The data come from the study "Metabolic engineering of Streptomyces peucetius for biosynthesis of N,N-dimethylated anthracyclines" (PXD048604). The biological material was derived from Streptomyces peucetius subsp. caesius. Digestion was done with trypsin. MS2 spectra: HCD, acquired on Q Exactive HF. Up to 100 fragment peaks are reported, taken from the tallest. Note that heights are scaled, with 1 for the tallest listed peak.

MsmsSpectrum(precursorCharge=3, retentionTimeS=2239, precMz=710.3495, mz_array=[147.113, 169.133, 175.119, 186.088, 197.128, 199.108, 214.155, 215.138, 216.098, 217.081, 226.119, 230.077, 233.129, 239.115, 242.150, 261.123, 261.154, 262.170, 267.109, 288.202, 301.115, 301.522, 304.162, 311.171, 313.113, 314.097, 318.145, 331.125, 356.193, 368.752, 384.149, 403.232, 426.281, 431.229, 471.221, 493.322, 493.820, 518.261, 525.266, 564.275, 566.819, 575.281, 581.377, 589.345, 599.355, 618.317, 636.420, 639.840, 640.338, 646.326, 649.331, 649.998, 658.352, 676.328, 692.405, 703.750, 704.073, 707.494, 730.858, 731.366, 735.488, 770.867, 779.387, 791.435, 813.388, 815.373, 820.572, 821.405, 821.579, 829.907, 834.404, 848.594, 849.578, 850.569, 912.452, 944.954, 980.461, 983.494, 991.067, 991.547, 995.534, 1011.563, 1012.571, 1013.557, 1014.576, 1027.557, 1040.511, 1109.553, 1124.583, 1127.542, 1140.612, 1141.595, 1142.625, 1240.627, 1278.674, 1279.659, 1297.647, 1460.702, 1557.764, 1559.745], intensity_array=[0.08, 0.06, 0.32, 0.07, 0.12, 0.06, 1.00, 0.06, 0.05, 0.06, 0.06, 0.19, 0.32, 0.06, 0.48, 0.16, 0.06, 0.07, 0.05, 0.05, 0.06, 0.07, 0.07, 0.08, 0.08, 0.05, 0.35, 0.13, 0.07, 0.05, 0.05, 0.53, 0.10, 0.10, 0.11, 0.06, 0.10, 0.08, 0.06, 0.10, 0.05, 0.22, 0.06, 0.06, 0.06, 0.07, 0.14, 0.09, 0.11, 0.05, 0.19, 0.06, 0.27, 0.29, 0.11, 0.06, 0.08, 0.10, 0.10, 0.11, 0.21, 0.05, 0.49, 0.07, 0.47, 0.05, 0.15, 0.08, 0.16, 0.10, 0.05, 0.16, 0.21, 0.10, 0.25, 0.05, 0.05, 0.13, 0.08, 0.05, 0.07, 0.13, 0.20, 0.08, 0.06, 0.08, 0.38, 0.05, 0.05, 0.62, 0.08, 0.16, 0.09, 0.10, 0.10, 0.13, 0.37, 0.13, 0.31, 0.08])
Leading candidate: [+57.0215]-IANDTPYGLSGAVHTGDVER [65%]
Assigned peaks:
ion	m/z
y1	175.119
int AN	186.088
int TP	199.108
a2	214.155
int SGA	216.098
int DT	217.081
int ND	230.077
int PY-CO	233.129
int HT	239.115
b2	242.150
int PY	261.123
int AND	301.115
y2	304.162
int NDT-H2O	313.113
int PYG	318.145
int NDT	331.125
b3	356.193
y3	403.232
int PYGL	431.229
b4	471.221
y4	518.261
y11++	564.275
y5	575.281
y13++	649.331
y6	676.328
y14++	730.858
y14++ isotope	731.366
y15-NH3++	770.867
y15++	779.387
y7	813.388
y16-NH3++	821.405
y16++	829.907
y8	912.452
y9	983.494
y10	1040.511
y11	1127.542
y12	1240.627
y13	1297.647
y14	1460.702
y15	1557.764